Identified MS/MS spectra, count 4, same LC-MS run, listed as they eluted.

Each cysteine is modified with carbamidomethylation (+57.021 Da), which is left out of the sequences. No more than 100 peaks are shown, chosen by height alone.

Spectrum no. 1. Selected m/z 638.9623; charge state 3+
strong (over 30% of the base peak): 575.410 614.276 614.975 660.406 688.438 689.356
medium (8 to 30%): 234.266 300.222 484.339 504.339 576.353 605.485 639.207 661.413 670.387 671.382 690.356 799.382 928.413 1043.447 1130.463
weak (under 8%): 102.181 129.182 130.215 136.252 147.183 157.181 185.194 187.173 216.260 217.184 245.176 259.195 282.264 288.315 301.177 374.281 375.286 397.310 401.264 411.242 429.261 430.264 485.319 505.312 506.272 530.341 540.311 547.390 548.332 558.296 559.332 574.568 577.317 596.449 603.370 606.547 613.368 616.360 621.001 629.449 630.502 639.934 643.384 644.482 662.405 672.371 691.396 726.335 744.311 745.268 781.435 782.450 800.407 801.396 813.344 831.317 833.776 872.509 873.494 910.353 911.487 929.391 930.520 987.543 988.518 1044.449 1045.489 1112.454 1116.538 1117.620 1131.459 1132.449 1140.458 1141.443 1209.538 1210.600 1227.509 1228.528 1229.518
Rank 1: RFAEALPSDEEGESYSK
Estimated confidence: fairly high
Competing matches: none
Chemical formula: C82H123N21O32
Matched intensity: 9%
Backbone bonds with an ion: 3 of 16
Interpreted peaks:
614.276 b11-H2O²⁺
1112.454 y10-H2O
1116.538 b10
1130.463 y10
1131.459 y10 13C
1227.509 y11
1228.528 b11-NH3

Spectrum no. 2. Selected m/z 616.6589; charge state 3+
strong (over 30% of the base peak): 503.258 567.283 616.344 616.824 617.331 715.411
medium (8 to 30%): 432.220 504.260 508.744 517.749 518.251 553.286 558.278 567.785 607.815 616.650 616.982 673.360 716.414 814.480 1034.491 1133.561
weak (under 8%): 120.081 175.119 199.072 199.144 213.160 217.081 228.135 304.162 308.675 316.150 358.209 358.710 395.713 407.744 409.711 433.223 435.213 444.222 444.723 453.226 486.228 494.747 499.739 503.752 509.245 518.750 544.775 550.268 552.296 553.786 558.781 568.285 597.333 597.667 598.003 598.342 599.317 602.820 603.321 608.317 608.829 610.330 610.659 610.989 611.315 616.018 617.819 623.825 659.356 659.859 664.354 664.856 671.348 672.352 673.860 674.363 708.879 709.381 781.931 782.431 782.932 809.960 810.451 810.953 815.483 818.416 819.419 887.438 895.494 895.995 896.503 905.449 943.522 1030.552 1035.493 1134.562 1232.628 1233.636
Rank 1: ERLGSGAFSEVVLAQER
Estimated confidence: high
Competing matches: none
Chemical formula: C79H130N24O27
Matched intensity: 58%
Backbone bonds with an ion: 10 of 16
Interpreted peaks:
120.081 Imm-F
175.119 y1
199.072 internal SE-H2O
199.144 internal VV
213.160 internal VL
217.081 internal SE
304.162 y2
308.675 y5²⁺
316.150 internal SEV
358.209 y6²⁺
358.710 y6²⁺ 13C
407.744 y7²⁺
409.711 b8²⁺
432.220 y3
433.223 y3 13C
444.222 b9-H2O²⁺
444.723 b9-H2O²⁺ 13C
453.226 b9²⁺
486.228 y4-NH3
503.258 y4
504.260 y4 13C
508.744 b10-H2O²⁺
509.245 b10-H2O²⁺ 13C
517.749 b10²⁺
518.251 b10²⁺ 13C
518.750 b10²⁺ 13C2
558.278 b11-H2O²⁺
558.781 b11-H2O²⁺ 13C
567.283 b11²⁺
567.785 b11²⁺ 13C
568.285 b11²⁺ 13C2
599.317 y5-NH3
607.815 b12-H2O²⁺
608.317 b12-H2O²⁺ 13C
610.659 p-H2O³⁺
610.989 p-H2O³⁺ 13C
664.354 b13-H2O²⁺
664.856 b13-H2O²⁺ 13C
671.348 b7
672.352 b7 13C
673.360 b13²⁺
673.860 b13²⁺ 13C
674.363 b13²⁺ 13C2
708.879 b14²⁺
709.381 b14²⁺ 13C
715.411 y6
716.414 y6 13C
814.480 y7
815.483 y7 13C
818.416 b8
819.419 b8 13C
887.438 b9-H2O
905.449 b9
943.522 y8
1030.552 y9
1034.491 b10
1035.493 b10 13C
1133.561 b11
1134.562 b11 13C
1232.628 b12
1233.636 b12 13C

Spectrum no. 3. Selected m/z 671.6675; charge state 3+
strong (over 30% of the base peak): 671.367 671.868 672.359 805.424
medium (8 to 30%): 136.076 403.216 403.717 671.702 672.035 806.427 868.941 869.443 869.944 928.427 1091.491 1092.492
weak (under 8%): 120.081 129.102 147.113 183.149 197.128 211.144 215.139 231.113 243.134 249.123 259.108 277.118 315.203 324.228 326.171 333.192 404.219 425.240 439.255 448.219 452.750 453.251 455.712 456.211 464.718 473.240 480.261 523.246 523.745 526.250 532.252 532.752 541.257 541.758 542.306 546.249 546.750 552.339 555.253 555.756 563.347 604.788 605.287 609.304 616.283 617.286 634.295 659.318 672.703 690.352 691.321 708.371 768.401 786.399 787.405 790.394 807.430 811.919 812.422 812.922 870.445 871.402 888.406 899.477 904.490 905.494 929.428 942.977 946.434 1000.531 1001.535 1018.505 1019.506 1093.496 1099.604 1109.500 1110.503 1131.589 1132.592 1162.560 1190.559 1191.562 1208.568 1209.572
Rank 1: EFNSRPGTGYVPVEFWK
Estimated confidence: high
Competing matches: none
Chemical formula: C95H133N23O26
Matched intensity: 53%
Backbone bonds with an ion: 12 of 16
Interpreted peaks:
120.081 Imm-F
129.102 y1-H2O
136.076 Imm-Y
147.113 y1
197.128 internal VP
249.123 a2
259.108 b2-H2O
277.118 b2
326.171 internal PVE
333.192 y2
403.216 y6²⁺
403.717 y6²⁺ 13C
404.219 y6²⁺ 13C2
425.240 internal VPVE
452.750 y7²⁺
453.251 y7²⁺ 13C
464.718 b9-H2O²⁺
473.240 internal PVEF
480.261 y3
546.249 b10-H2O²⁺
546.750 b10-H2O²⁺ 13C
555.253 b10²⁺
555.756 b10²⁺ 13C
604.788 b11²⁺
605.287 b11²⁺ 13C
609.304 y4
616.283 b5-H2O
617.286 b5-H2O 13C
634.295 b5
659.318 internal PVEFW
690.352 y12²⁺
708.371 y5
768.401 y13²⁺
805.424 y6
806.427 y6 13C
807.430 y6 13C2
811.919 y14²⁺
812.422 y14²⁺ 13C
812.922 y14²⁺ 13C2
868.941 y15²⁺
869.443 y15²⁺ 13C
869.944 y15²⁺ 13C2
870.445 y15²⁺ 13C3
871.402 b8-H2O
904.490 y7
905.494 y7 13C
928.427 b9-H2O
929.428 b9-H2O 13C
946.434 b9
1091.491 b10-H2O
1092.492 b10-H2O 13C
1093.496 b10-H2O 13C2
1109.500 b10
1110.503 b10 13C
1190.559 b11-H2O
1191.562 b11-H2O 13C
1208.568 b11
1209.572 b11 13C

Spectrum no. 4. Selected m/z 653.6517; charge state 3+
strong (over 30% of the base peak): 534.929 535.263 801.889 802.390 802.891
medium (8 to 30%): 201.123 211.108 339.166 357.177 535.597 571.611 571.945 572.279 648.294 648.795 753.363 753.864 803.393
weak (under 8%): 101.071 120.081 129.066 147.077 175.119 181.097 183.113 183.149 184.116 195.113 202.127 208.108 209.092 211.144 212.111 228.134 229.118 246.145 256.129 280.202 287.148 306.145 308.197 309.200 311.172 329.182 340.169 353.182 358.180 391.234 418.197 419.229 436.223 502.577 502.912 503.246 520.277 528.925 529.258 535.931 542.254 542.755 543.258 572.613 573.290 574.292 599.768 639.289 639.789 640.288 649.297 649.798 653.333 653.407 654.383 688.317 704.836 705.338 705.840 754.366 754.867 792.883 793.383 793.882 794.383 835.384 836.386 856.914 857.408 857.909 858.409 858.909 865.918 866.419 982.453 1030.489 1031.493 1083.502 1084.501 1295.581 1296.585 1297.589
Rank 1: EVQPPLPDTFFDHFNR
Estimated confidence: fairly high
Competing matches: none
Chemical formula: C91H127N23O26
Matched intensity: 86%
Backbone bonds with an ion: 12 of 15
Interpreted peaks:
101.071 Imm-Q
120.081 Imm-F
175.119 y1
183.149 internal PL-CO
195.113 internal PP
201.123 a2
202.127 a2 13C
211.108 b2-H2O
211.144 internal PL
212.111 b2-H2O 13C
228.134 internal VQ
229.118 b2
287.148 y4²⁺
308.197 internal PPL
309.200 internal PPL 13C
329.182 a3
339.166 b3-H2O
340.169 b3-H2O 13C
357.177 b3
358.180 b3 13C
418.197 y6²⁺
520.277 internal PPLPD
534.929 y13³⁺
535.263 y13³⁺ 13C
535.597 y13³⁺ 13C2
535.931 y13³⁺ 13C3
542.254 y8²⁺
542.755 y8²⁺ 13C
543.258 y8²⁺ 13C2
599.768 y9²⁺
639.289 y10-H2O²⁺
639.789 y10-H2O²⁺ 13C
640.288 y10-H2O²⁺ 13C2
648.294 y10²⁺
648.795 y10²⁺ 13C
649.297 y10²⁺ 13C2
649.798 y10²⁺ 13C3
688.317 y5
704.836 y11²⁺
705.338 y11²⁺ 13C
705.840 y11²⁺ 13C2
753.363 y12²⁺
753.864 y12²⁺ 13C
754.366 y12²⁺ 13C2
754.867 y12²⁺ 13C3
792.883 y13-H2O²⁺
793.383 y13-NH3²⁺
793.882 y13-NH3²⁺ 13C
794.383 y13-NH3²⁺ 13C2
801.889 y13²⁺
802.390 y13²⁺ 13C
802.891 y13²⁺ 13C2
803.393 y13²⁺ 13C3
835.384 y6
836.386 y6 13C
856.914 y14-H2O²⁺
857.408 y14-NH3²⁺
857.909 y14-NH3²⁺ 13C
858.409 y14-NH3²⁺ 13C2
858.909 y14-NH3²⁺ 13C3
865.918 y14²⁺
866.419 y14²⁺ 13C
982.453 y7
1083.502 y8
1084.501 y8 13C
1295.581 y10
1296.585 y10 13C
1297.589 y10 13C2

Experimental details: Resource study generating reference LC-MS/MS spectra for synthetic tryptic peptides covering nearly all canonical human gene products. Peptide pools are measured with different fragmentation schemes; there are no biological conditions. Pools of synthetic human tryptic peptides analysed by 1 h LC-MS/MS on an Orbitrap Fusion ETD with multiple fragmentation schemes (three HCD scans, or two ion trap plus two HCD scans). Recorded for this sample: run type: standard. How were the ions fragmented? By HCD. The peptides are synthetic standards.